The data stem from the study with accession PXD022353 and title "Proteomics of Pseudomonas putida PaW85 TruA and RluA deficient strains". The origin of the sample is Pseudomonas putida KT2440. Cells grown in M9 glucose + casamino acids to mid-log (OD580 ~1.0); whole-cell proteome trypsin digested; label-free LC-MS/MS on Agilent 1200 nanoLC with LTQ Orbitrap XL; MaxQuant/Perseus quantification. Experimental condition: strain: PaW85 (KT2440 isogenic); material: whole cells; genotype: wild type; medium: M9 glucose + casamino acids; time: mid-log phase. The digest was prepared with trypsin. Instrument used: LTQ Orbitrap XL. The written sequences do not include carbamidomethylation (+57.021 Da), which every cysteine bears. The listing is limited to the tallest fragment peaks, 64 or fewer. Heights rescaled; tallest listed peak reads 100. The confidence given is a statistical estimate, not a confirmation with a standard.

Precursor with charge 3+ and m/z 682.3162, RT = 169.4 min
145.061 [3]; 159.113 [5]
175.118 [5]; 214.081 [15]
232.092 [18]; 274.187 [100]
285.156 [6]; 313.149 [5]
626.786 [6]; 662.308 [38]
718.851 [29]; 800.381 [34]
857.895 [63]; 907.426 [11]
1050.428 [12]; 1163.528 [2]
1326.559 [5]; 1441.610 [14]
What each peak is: 175.118: y(1) +R | 274.187: y(2) +V | 626.786: y(10)(2+) | 662.308: y(11)(2+) +A | 718.851: y(12)(2+) +I | 800.381: y(13)(2+) +Y | 857.895: y(14)(2+) +D | 907.426: y(15)(2+) +V | 145.061: b(2) +SG | 232.092: b(3) +S | 1163.528: y(9)-H2O | 214.081: b(3)-H2O | 313.149: b(4)-H2O
Likeliest peptide: SGSVDYIAACEEAFRDVR - 99%
PTMs: only the fixed ones | Elemental formula: C86H133N25O31S | Calculated mass: 2043.9320 Da | Cleavages seen: 9 of 17 | Species: Pseudomonas putida | Measured neutral mass: 2043.927 Da